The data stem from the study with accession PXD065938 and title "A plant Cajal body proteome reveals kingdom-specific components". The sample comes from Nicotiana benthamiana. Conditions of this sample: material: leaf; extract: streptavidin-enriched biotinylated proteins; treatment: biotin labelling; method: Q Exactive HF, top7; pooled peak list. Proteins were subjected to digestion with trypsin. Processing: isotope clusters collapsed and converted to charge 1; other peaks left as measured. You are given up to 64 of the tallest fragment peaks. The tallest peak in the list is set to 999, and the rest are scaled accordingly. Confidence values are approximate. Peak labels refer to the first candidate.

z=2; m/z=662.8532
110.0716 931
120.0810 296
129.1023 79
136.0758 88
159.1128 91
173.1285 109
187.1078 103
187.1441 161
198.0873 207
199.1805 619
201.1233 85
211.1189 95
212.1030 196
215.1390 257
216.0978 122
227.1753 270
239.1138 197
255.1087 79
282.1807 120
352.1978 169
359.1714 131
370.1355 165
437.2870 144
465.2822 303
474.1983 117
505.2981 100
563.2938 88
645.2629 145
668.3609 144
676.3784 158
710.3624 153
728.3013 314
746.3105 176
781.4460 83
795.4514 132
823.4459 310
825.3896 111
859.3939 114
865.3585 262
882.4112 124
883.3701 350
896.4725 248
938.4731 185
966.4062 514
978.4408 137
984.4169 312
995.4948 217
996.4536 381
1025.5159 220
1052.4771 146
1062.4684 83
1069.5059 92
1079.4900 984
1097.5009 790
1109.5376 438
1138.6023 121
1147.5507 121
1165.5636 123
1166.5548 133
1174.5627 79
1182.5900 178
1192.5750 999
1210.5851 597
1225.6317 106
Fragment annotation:
505.2981 y5
668.3609 y6 +Y
781.4460 y7 +L
896.4725 y8 +D
1025.5159 y9 +E
1138.6023 y10 +L
1225.6317 y11 +S
187.1078 b2 +VS
129.1023 y1-H2O
282.1807 b3-H2O
159.1128 a2
136.0758 Y immonium
Putative IDs:
  VSLEDLYSGITK (confidence 90%)
Calculated mass: 1323.6922 Da | Mass error: -0.3 ppm | Bonds covered: 7 of 11 | Neutral mass: 1323.692 Da | Order not fixed by the main ion series: S8-K12